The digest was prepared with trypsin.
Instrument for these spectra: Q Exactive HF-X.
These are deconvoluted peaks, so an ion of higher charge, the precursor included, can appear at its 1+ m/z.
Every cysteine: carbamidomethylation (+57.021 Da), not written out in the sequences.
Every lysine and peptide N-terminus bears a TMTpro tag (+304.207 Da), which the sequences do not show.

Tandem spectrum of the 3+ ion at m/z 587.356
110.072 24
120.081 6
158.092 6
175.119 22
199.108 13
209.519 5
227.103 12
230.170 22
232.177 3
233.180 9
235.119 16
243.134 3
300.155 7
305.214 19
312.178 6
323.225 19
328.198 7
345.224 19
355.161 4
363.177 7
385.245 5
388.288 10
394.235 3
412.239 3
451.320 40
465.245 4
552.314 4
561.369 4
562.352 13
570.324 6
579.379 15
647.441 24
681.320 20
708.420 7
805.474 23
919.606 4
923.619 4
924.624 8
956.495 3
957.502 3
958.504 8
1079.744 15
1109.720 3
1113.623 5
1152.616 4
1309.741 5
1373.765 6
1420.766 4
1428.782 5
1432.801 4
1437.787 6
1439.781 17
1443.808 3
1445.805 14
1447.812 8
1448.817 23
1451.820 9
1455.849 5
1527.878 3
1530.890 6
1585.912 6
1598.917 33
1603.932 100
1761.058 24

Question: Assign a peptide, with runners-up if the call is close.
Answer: CTDKPVK (95%)

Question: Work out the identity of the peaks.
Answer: y1 (451.320) | y3 (647.441) | y4 (1079.744) | b1 (465.245) | b3 (681.320) | b4 (1113.623) | b6 (1309.741) | whole tag (305.214)